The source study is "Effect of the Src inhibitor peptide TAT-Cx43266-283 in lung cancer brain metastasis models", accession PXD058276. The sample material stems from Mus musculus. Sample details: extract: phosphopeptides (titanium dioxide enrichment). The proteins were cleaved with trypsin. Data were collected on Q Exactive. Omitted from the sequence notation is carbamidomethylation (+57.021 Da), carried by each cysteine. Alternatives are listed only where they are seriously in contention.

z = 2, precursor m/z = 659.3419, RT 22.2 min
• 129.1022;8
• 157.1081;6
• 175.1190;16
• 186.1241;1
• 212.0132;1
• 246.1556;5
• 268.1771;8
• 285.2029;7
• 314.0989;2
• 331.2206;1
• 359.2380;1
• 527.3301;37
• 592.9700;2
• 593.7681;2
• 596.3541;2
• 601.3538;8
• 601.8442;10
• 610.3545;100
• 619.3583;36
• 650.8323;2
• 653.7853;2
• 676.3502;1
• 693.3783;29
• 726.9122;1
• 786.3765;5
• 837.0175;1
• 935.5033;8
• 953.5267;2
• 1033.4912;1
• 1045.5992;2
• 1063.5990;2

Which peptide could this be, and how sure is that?
  RKPGAGGS[Phospho]PALAR | 99%

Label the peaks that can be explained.
610.3545 precursor-H3PO4++, 527.3301 y5, 693.3783 b8-H3PO4, 175.1190 y1, 935.5033 y11-H3PO4, 268.1771 b2-NH3, 285.2029 b2, 157.1081 y1-H2O, 246.1556 y2, 596.3541 y6-H3PO4, 1063.5990 y12-H3PO4, 650.8323 precursor-NH3++, 359.2380 y3, 1033.4912 y11

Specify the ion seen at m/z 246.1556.
m/z 246.1556 is identified as y2, representing the last 2 residues (AR), charge 1+.

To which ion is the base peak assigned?
Identity of m/z 610.3545: precursor-H3PO4++ - the whole peptide after loss of phosphoric acid.

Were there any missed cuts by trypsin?
1 altogether: after R1.

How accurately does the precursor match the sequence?
The error is -1.7 ppm relative to the theoretical m/z of 659.3430.